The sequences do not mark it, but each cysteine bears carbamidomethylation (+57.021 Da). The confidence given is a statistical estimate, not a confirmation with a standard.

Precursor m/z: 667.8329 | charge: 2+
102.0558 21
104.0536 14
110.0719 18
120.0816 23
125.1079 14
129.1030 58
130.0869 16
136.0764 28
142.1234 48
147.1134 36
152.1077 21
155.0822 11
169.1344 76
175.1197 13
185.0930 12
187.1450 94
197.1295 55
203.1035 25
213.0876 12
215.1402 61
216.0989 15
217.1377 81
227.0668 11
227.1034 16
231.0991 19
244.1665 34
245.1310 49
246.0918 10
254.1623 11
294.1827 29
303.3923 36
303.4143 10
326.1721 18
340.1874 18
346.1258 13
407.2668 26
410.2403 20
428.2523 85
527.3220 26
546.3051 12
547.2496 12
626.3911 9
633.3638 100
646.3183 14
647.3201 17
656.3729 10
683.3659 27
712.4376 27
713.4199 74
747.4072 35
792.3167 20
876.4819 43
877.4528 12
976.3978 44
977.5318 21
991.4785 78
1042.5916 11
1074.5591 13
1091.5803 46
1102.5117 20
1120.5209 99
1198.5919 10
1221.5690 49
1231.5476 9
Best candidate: LTEDENPELFK (high, 99%)
Mods: none
Mass error: +8.3 ppm
Matched intensity: 43%
Bonds covered: 8 of 10
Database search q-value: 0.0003
From protein: Complex I assembly factor TIMMDC1, mitochondrial (Timmdc1, P81928)
Residues: 235-245
Precursor neutral mass: 1333.651 Da
Stretches of unproven order: D4-E5, P7-E8
Assignments: immonium E (102.0558), immonium F (120.0816), y1-H2O (129.1030), y1-NH3 (130.0869), y1 (147.1134), a2 (187.1450), b2-H2O (197.1295), b2 (215.1402), y2 (294.1827), b3-H2O (326.1721), internal-PEL (340.1874), internal-TED (346.1258), y3 (407.2668), y5 (633.3638), y6 (747.4072), y8 (991.4785), y9-H2O (1102.5117), y9 (1120.5209), y10 (1221.5690)
Looks chimeric with: FRLEHPGGEESLVDEAGR (3+, m/z 666.66): y1 (175.1197), b4 (546.3051), y5 (547.2496), y6 (646.3183), b5 (683.3659)

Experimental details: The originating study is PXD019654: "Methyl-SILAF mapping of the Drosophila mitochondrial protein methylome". The sample is from Drosophila melanogaster. enzyme=trypsin. Fragmentation was carried out by HCD.